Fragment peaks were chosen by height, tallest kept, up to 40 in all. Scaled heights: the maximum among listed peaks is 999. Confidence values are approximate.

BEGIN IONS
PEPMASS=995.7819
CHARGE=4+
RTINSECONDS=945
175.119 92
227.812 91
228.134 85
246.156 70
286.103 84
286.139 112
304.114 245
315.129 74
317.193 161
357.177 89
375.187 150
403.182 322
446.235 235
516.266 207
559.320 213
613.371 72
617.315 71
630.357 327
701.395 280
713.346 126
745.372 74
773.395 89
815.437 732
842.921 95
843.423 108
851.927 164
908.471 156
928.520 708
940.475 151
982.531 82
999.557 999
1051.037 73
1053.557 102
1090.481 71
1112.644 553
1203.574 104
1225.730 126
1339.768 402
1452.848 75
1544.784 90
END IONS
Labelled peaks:
y10	999.557
y8	815.437
y9	928.520
y11	1112.644
y13	1339.768
y6	630.357
b4	403.182
y7	701.395
b3	304.114
y4	446.235
y5	559.320
b5	516.266
b16++	851.927
y3	317.193
b17++	908.471
a4	375.187
y12	1225.730
int(IGD)	286.139
b16-H2O++ isotope	843.423
b11	1203.574
b16-H2O++	842.921
y1	175.119
b14	1544.784
int(DQI)	357.177
int(IN)	228.134
b3-H2O	286.103
y10-NH3	982.531
y14	1452.848
int(ADQ)	315.129
b7	745.372
b20++	1051.037
y12++	613.371
b10	1090.481
b6	617.315
y2	246.156
Candidates:
#1 TSDVITQSEEIKNVTGIIGDIADQINLLALNAAIEAAR [0.99]
Mods: none
Elemental formula: C171H291N47O61
Theoretical neutral mass: 3979.1114 Da
Share of listed intensity explained: 93%
Neutral mass: 3979.098 Da
Residues the ladder does not order: T1-D3, S8-E10, K12-V14, T15-G16, I18-D20, I21-Q24

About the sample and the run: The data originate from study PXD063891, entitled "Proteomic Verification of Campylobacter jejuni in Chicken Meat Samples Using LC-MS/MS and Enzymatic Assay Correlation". Taxon: Campylobacter jejuni. The sample: material: bacterial colonies isolated from retail chicken meat; medium: selective agar, microaerobic, 37 °C; extract: whole-cell lysate, in-gel trypsin digest. Peptides were generated by digestion with trypsin. For these measurements the instrument was Orbitrap Exploris 240.